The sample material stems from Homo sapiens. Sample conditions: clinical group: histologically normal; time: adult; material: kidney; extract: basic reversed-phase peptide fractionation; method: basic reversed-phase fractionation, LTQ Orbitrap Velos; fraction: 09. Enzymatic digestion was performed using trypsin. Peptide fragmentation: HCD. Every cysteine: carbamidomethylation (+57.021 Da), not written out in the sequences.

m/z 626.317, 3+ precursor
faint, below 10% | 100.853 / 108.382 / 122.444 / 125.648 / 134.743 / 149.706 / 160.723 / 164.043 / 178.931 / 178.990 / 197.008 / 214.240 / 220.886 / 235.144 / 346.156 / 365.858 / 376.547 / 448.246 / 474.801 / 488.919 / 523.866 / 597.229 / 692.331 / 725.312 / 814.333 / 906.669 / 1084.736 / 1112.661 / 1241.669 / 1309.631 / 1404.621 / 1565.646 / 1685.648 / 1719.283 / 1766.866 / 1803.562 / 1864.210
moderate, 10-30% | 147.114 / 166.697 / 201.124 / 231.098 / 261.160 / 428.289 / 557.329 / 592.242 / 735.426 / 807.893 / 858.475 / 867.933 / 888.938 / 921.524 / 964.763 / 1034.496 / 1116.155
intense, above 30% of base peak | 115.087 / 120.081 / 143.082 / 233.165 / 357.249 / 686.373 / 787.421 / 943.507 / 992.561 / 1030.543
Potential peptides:
* (+43.01)-VFSNGADLSGVTEEAPLK, probability 0.99
Mods: carbamylation on the N-terminus | Molecular formula: C81H129N21O30 | Calculated mass: 1875.9214 Da | Explained intensity: 47% | Cleavages seen: 9 of 17 | Neutral mass: 1875.929 Da | Order not shown by the fragments: F2-L8, G10-V11, P16-L17
Peaks accounted for: 147.114 = y1; 357.249 = y3; 428.289 = y4; 557.329 = y5; 686.373 = y6; 787.421 = y7; 943.507 = y9; 1030.543 = y10; 867.933 = y17^2; 143.082 = b1; 115.087 = a1; 201.124 = LS internal; 231.098 = TE internal; 120.081 = immonium F